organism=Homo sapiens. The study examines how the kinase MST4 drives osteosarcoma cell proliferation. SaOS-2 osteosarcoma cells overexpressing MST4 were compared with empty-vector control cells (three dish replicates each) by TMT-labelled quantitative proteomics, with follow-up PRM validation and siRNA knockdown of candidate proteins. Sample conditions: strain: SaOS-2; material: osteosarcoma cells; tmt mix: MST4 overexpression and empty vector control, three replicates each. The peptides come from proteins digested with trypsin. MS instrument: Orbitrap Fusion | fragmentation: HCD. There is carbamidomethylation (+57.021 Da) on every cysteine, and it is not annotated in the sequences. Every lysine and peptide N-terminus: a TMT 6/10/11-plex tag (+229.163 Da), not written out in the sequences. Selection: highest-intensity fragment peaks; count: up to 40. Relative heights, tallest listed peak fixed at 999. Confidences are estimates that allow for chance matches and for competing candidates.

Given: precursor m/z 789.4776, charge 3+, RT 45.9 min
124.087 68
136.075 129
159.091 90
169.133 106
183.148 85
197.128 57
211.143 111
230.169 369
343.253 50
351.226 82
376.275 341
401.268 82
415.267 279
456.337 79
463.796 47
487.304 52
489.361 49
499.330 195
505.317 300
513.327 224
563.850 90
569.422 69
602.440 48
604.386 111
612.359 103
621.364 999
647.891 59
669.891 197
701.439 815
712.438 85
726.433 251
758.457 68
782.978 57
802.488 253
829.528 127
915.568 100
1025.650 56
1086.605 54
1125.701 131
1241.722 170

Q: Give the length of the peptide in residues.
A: Its length is 15 residues.

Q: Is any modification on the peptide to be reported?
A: Nope.

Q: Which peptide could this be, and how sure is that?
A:
  NKQPVTDPLLTPVEK (prob. 0.99)

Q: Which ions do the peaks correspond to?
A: 169.13: internal-PV-CO, 183.15: internal-PL-CO, 197.13: internal-PV, 211.14: internal-PL, 230.17: cleaved tag, 351.23: y4²⁺, 376.28: y1, 415.27: b3²⁺, 463.80: b4²⁺, 487.30: y2-H2O, 505.32: y2, 513.33: b5²⁺, 563.85: b6²⁺, 604.39: y3, 612.36: b7-H2O²⁺, 621.36: b7²⁺, 669.89: b8²⁺, 701.44: y4, 726.43: b9²⁺, 782.98: b10²⁺, 802.49: y5, 829.53: b3, 915.57: y6, 1025.65: b5, 1125.70: y8, 1241.72: b7

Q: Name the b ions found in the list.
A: b3, b4, b5, b6, b7, b8, b9 and b10.

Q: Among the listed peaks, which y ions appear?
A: y1, y2, y3, y4, y5, y6 and y8.